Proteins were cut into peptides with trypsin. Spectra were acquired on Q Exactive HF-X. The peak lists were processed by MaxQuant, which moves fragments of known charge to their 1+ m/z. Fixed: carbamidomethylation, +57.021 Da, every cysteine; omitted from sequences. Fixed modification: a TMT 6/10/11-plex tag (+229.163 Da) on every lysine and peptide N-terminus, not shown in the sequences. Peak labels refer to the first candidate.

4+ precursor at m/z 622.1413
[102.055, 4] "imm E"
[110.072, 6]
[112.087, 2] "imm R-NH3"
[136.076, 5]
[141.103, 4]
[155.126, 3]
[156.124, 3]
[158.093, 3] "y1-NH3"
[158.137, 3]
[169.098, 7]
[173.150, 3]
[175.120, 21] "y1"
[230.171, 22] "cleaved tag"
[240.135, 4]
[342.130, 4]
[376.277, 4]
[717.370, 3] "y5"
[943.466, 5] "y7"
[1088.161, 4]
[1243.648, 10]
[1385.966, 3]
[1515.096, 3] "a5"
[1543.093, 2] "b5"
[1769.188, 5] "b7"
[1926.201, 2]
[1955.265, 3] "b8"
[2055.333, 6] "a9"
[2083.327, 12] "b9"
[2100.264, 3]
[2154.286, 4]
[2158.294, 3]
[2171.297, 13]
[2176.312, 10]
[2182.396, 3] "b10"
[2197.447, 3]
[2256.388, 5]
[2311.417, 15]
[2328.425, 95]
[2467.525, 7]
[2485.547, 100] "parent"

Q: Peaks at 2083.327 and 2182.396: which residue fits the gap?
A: Observed 99.069, residue mass 99.068, matched to valine (V).

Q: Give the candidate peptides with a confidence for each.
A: KQLKKPEWQVER, 99%

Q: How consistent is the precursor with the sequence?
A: From the calculated m/z, 622.1411, an error of +0.4 ppm follows.

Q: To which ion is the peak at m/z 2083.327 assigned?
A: m/z 2083.327 corresponds to b9, i.e. the first 9 residues (KQLKKPEWQ), charge 1+.

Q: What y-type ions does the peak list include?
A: y1, y5 and y7.

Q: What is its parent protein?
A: Probable ATP-dependent RNA helicase DDX10 (DDX10, Q13206), residues 39 to 50.